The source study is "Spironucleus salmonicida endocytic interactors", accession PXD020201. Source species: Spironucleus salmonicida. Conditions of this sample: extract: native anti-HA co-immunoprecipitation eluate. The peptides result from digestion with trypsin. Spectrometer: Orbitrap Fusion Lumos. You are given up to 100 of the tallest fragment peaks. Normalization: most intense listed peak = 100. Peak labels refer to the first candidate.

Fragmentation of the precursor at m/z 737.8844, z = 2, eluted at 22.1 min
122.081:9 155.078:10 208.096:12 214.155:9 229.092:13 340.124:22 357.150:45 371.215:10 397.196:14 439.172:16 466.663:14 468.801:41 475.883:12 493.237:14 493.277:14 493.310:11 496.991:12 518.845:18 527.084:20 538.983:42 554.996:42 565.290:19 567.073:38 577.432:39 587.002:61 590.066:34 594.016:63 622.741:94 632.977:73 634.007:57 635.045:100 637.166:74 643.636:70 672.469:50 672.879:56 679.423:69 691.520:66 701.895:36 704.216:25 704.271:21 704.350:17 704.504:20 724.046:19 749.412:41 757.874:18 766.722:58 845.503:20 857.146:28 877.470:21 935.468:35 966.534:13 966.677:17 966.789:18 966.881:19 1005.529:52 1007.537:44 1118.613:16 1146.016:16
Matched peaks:
1005.529: y9
357.150: b3
749.412: y7
340.124: b3-NH3
877.470: y8
1118.613: y10
229.092: b2
Suggested sequence: NNQIQQLSTSVSR
Estimated confidence: 0.90
PTMs: none
Formula: C59H103N21O23
Monoisotopic mass: 1473.7536 Da
Share of listed intensity explained: 11%
Protein match: Kinase (SS50377_17803, V6LDD9)
Residues: 424-436
Taxon: Spironucleus salmonicida
Neutral mass: 1473.754 Da
Order not fixed by the main ion series: L7-R13